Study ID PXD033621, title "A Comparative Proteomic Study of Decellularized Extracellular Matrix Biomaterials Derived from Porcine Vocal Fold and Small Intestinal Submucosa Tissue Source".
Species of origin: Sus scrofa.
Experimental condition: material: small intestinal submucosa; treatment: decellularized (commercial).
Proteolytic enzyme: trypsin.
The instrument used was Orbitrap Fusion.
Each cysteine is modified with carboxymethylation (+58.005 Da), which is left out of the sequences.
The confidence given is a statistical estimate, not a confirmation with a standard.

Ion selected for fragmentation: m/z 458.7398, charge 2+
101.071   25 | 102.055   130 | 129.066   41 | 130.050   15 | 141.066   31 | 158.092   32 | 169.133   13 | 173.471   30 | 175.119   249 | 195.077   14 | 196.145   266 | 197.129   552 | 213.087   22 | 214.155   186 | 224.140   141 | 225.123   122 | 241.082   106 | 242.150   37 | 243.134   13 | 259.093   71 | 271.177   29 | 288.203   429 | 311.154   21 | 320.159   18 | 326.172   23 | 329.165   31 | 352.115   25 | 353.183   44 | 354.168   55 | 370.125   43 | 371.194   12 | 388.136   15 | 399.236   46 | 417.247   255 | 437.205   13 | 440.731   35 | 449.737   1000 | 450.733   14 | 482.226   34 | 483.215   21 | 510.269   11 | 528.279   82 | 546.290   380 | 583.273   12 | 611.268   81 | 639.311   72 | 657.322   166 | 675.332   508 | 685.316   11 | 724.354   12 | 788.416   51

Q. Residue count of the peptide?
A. Residues: 7.

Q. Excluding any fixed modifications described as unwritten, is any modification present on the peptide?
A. None.

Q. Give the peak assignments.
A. {"precursor-H2O 2+": 449.737, "y5": 675.332, "y2": 288.203, "y4": 546.290, "y3": 417.247, "y1": 175.119, "a2": 214.155, "y5-H2O": 657.322, "b2-H2O": 224.140, "Imm-E": 102.055, "b2-NH3": 225.123, "int(EE-H2O)": 241.082, "y4-H2O": 528.279, "b5-H2O": 611.268, "int(EE)": 259.093, "b3-NH3": 354.168, "y6": 788.416, "y3-H2O": 399.236, "b3-H2O": 353.183, "int(EEE-H2O)": 370.125, "b2": 242.150, "b4-H2O": 482.226, "y1-NH3": 158.092, "y5-H2O 2+": 329.165, "y2-NH3": 271.177, "a1": 101.071, "int(EEE)": 388.136, "int(LE)": 243.134, "b3": 371.194, "b6-H2O": 724.354}

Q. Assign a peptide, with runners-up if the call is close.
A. QLEEELR
Confidence: 0.85

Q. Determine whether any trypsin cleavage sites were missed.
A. None were missed.

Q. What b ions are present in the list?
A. b2 and b3.

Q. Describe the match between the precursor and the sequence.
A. The expected m/z is 458.7404, making the error -1.2 ppm.

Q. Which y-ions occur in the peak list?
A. y1, y2, y3, y4, y5 and y6.